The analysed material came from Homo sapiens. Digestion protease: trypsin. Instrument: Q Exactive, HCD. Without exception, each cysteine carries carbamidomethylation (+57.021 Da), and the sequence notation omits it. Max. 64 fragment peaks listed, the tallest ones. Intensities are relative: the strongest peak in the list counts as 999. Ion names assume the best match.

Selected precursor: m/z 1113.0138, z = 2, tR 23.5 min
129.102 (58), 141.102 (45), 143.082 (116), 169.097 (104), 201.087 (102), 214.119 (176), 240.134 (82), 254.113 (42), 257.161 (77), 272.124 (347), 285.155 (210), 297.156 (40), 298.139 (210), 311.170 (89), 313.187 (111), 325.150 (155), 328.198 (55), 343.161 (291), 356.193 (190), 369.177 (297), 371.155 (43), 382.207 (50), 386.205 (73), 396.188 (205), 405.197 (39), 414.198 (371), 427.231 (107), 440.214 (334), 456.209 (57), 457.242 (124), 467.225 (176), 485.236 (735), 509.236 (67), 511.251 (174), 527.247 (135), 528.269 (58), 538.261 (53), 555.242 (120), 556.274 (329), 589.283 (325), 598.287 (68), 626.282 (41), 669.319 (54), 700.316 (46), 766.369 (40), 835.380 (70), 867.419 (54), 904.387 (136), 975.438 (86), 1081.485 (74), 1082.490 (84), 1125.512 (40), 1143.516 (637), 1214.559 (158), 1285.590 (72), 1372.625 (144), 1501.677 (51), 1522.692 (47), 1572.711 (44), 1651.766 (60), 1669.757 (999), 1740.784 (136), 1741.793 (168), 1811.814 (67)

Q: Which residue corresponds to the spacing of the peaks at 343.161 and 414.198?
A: Measured gap 71.037 versus residue mass 71.037: a match to alanine (A).

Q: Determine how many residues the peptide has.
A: The peptide is 24 residues long.

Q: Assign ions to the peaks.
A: 405.20 y3, 589.28 y5, 904.39 y8, 975.44 y9, 1143.52 y11, 1214.56 y12, 1285.59 y13, 1372.63 y14, 1501.68 y15, 1572.71 y16, 1669.76 y17, 835.38 y17^2, 1740.78 y18, 1811.81 y19, 143.08 b2, 272.12 b3, 343.16 b4, 414.20 b5, 485.24 b6, 556.27 b7, 700.32 y6-18, 1125.51 y11-18, 254.11 b3-18, 325.15 b4-18, 396.19 b5-18, 467.23 b6-18, 538.26 b7-18, 386.21 a5, 457.24 a6, 141.10 AP-28 internal, 169.10 AP internal, 201.09 AE internal, 214.12 AAA internal, 240.13 AAP internal, 285.16 AAAA internal, 297.16 PAAG internal, 298.14 PAE internal, 311.17 AAAP internal, 313.19 PSK internal, 369.18 APAE internal, 456.21 PAESA internal, 527.25 PAESAA internal, 555.24 PAAGEE internal, 1741.79 y18 13C

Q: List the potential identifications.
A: AAEAAAAPAESAAPAAGEEPSKEE [confident]

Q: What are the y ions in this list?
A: y3, y5, y8, y9, y11, y12, y13, y14, y15, y16, y17, y18 and y19.